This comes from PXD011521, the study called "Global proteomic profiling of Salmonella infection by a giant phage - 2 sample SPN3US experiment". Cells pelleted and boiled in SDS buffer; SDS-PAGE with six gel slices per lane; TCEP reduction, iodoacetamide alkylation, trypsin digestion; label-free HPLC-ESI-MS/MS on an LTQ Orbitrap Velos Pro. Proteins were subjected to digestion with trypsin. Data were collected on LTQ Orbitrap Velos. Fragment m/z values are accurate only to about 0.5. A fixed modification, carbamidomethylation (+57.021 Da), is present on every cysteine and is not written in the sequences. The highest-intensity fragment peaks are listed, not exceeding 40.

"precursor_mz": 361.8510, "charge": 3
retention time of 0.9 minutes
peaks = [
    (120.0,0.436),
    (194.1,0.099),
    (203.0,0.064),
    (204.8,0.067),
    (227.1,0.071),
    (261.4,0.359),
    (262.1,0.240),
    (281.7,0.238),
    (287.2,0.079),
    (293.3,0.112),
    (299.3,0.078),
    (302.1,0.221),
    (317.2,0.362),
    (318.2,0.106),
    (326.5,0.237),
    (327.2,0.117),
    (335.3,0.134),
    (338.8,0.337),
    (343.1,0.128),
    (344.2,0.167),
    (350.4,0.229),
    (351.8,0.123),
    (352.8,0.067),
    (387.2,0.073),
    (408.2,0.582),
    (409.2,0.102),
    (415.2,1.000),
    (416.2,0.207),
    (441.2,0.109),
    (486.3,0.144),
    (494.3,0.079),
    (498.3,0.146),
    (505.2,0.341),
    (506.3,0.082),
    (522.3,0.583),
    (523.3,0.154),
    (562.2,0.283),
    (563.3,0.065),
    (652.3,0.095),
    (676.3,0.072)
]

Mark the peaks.
408.2 y3 +FNK
204.8 y3^2+
522.3 y4 +N
261.4 y4^2+
335.3 y5^2+ +F
441.2 y7^2+ +VL
203.0 b2 +SD
302.1 b3 +V
415.2 b4 +L
562.2 b5 +F
281.7 b5^2+
676.3 b6 +N
338.8 b6^2+
652.3 y5-NH3
120.0 imm(F)
409.2 y3 isotope
416.2 b4 isotope
523.3 y4 isotope
563.3 b5 isotope

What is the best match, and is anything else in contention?
  SDVLFNFNK (confidence 99%)

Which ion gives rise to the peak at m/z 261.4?
The ion y4^2+ gives the peak at m/z 261.4; it corresponds to the last 4 residues (NFNK), charge 2+.

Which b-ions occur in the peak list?
b2, b3, b4, b5 and b6.

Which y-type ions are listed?
y3, y4, y5 and y7.

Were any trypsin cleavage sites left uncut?
Missed cleavages: none.